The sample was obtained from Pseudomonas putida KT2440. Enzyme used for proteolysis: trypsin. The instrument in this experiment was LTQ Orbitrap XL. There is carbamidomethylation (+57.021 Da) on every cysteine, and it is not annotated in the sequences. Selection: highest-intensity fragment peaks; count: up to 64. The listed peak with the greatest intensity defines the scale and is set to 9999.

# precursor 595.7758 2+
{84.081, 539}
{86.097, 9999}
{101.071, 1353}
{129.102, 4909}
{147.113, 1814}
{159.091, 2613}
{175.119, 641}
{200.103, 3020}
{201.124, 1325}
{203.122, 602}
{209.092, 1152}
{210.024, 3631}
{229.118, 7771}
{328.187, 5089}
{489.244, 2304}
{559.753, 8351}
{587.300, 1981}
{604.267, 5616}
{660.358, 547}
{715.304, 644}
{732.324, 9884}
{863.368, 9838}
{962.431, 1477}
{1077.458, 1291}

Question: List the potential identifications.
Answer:
1. LDVMQDEQGR (confidence 0.99)

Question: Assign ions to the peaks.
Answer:
* 86.097 = immonium L/I
* 101.071 = immonium Q
* 175.119 = y1
* 201.124 = a2
* 229.118 = b2
* 328.187 = b3
* 489.244 = y4
* 604.267 = y5
* 715.304 = y6-17
* 732.324 = y6
* 863.368 = y7
* 962.431 = y8
* 1077.458 = y9

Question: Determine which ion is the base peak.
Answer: Assignment for m/z 86.097: immonium L/I, i.e. the immonium ion of leucine or isoleucine.